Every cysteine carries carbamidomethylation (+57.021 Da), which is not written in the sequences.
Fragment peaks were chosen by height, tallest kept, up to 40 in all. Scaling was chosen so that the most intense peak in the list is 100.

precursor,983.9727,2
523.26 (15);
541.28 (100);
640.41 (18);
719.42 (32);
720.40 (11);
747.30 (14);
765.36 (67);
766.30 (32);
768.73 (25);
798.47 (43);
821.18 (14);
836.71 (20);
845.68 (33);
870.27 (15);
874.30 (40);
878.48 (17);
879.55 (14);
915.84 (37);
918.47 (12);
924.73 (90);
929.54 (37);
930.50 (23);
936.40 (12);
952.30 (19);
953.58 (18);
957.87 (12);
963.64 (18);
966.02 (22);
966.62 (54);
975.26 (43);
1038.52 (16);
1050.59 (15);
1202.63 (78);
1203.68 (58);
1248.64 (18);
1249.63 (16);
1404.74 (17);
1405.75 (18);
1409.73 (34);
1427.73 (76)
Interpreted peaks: {"719.42": "b6", "720.40": "b6 13C", "747.30": "y7-H2O", "765.36": "y7", "766.30": "y7 13C", "798.47": "b7-H2O", "845.68": "b14++", "874.30": "y15++ or b15++", "878.48": "y8", "924.73": "b16++", "929.54": "b8", "930.50": "b8 13C", "975.26": "parent-H2O++", "1038.52": "y9", "1202.63": "b10", "1203.68": "b10 13C", "1248.64": "y11", "1249.63": "y11 13C", "1404.74": "y12", "1405.75": "y12 13C"}
Likeliest peptide: YGQTIRPICLPCTEGTT
Estimated confidence: 99%
Elemental formula: C83H135N23O28S2; Calculated mass: 1965.9288 Da; Mass error: +1.0 ppm; Bonds covered: 7 of 16; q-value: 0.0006; Protein's organism: Homo sapiens; Specificity: one end was not made by the enzyme

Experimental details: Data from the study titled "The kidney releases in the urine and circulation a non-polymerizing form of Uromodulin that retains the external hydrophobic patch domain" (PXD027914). Species: Homo sapiens. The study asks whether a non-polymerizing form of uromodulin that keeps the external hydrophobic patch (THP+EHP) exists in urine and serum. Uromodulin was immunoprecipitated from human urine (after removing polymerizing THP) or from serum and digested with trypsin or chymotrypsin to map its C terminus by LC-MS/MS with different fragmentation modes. The protease here was trypsin. Spectra were acquired by CID fragmentation. Fragment m/z values are accurate only to about 0.5.